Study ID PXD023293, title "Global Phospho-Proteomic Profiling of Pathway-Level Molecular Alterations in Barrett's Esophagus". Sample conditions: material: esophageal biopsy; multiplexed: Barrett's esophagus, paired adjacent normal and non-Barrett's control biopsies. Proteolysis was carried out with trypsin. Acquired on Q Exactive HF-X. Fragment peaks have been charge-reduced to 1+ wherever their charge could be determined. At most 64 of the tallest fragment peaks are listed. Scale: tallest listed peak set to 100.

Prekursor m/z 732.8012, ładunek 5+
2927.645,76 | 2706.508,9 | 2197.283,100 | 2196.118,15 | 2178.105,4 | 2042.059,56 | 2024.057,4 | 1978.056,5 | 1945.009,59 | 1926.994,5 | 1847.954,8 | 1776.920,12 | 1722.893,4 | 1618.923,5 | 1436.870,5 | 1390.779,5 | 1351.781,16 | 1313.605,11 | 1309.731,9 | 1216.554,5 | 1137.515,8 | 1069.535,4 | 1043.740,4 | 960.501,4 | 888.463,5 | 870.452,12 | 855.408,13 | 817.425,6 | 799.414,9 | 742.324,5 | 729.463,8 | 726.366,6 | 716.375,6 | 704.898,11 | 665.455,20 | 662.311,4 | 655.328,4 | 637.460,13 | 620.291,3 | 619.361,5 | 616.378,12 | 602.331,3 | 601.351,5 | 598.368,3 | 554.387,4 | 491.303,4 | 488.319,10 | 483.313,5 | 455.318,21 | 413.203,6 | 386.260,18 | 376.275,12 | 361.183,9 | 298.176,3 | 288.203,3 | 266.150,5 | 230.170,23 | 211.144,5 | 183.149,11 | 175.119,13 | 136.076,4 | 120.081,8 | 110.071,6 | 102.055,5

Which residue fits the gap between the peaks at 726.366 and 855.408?
Taking the difference yields 129.042, in agreement with glutamate (E), residue mass 129.043.

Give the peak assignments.
175.119 y1
288.203 y2
488.319 y4
616.378 y5
729.463 y6
1776.920 y13
1847.954 y14
1945.009 y15
2042.059 y16
2706.508 y20
211.144 b2
298.176 b3
655.328 b6
726.366 b7
855.408 b8
704.898 b11^2
1618.923 b13
598.368 y5-18
1926.994 y15-18
2024.057 y16-18
1390.779 b11-18
183.149 a2
266.150 PPA internal
413.203 PSVE internal
554.387 VPK(+229.16) internal
602.331 K(+229.16)DE internal
665.455 PK(+229.16)PL internal
102.055 imm(E)
230.170 cleaved tag

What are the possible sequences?
  LPSVEEAEVPK(+229.16)PLPPASK(+229.16)DEDEDIQSILR, probability 99%